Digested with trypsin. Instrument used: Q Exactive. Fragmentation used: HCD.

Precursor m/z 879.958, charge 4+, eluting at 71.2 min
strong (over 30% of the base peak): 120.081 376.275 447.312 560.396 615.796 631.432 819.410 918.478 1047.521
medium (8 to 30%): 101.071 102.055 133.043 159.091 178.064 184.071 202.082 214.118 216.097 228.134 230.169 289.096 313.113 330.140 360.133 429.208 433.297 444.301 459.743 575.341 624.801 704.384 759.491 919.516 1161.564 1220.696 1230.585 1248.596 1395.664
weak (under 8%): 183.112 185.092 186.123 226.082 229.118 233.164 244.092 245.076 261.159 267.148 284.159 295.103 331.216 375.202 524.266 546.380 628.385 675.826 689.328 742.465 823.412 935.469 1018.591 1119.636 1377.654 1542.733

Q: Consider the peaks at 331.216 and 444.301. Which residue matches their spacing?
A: The gap amounts to 113.085; the matching residue is leucine or isoleucine (L/I) at residue mass 113.084.

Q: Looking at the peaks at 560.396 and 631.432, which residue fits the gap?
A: Observed 71.036, residue mass 71.037, matched to alanine (A).

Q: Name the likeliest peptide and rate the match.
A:
1) [TMT6plex]-TLMEDVENSFFLNVNSQVTTVC[Carbamidomethyl]QALAK[TMT6plex], probability 0.99

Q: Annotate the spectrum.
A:
101.071	immonium Q
102.055	immonium E
120.081	immonium F
133.043	immonium C(cam)
184.071	internal NS-H2O
186.123	internal NV-CO
202.082	internal NS
214.118	internal NV
216.097	internal SQ
226.082	internal EN-H2O
228.134	internal LN
229.118	internal VE
230.169	intact tag
233.164	internal FL-CO
244.092	internal EN
245.076	internal ED
261.159	internal FL
289.096	internal C[Carbamidomethyl]Q
330.140	internal NSQ
331.216	b1
360.133	internal C[Carbamidomethyl]QA
375.202	internal FLN
376.275	y1
429.208	internal VNSQ
444.301	b2
447.312	y2
560.396	y3
575.341	b3
631.432	y4
704.384	b4
742.465	y5-NH3
759.491	y5
819.410	b5
918.478	b6
919.516	y6
1018.591	y7
1047.521	b7
1119.636	y8
1161.564	b8
1230.585	b9-H2O
1248.596	b9
1377.654	b10-H2O
1395.664	b10
1542.733	b11

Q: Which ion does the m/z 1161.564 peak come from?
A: The peak at m/z 1161.564 is b8: the first 8 residues (TLMEDVEN), charge 1+.